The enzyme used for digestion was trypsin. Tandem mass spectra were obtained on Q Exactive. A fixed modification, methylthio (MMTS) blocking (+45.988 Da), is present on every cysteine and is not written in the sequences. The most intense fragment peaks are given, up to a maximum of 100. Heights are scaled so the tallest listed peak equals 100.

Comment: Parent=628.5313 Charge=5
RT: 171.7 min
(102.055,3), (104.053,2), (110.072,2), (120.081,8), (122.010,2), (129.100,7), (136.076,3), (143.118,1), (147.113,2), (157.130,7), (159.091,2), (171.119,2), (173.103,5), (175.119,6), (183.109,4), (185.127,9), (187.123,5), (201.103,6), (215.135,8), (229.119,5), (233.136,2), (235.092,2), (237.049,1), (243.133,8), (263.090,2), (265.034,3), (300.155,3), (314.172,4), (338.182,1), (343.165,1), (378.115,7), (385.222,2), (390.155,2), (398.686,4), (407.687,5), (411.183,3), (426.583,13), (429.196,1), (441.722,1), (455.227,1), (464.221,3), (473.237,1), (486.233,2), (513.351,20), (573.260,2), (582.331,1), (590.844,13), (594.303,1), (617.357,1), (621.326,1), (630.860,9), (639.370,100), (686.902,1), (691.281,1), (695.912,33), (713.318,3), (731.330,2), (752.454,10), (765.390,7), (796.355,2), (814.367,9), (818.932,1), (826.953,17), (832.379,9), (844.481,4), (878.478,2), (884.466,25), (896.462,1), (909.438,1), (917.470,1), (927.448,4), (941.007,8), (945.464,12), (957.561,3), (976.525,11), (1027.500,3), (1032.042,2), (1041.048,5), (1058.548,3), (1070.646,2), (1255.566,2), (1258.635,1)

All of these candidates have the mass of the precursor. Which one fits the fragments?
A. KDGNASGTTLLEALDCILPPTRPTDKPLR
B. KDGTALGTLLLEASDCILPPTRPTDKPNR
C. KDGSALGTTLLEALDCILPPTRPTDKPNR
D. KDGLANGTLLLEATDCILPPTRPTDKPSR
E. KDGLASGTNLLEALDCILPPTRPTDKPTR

A (KDGNASGTTLLEALDCILPPTRPTDKPLR). How many b and y ions match? 21 for A, 2 for B, 1 for C, 1 for D and 1 for E.

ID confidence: 0.99
Explained peaks:
* 102.055 = immonium E
* 175.119 = y1
* 185.127 = int(AL)
* 229.119 = int(LD)
* 235.092 = int(CI-CO)
* 243.133 = int(LE)
* 263.090 = int(CI)
* 300.155 = int(ALD)
* 314.172 = int(LEA)
* 378.115 = int(LDC)
* 407.687 = b9-H2O^2
* 426.583 = y11^3
* 429.196 = int(EALD)
* 473.237 = b10^2
* 486.233 = b5
* 513.351 = y4
* 573.260 = b6
* 582.331 = y10-NH3^2
* 590.844 = y10^2
* 594.303 = b12^2
* 630.860 = y11-NH3^2
* 639.370 = y11^2
* 686.902 = y12-H2O^2
* 695.912 = y12^2
* 713.318 = b8-H2O
* 731.330 = b8
* 752.454 = y13^2
* 814.367 = b9-H2O
* 826.953 = y14^2
* 832.379 = b9
* 884.466 = y15^2
* 917.470 = a10
* 927.448 = b10-H2O
* 941.007 = y16^2
* 945.464 = b10
* 976.525 = y17^2
* 1032.042 = y18-H2O^2
* 1041.048 = y18^2
* 1058.548 = b11
* 1258.635 = b13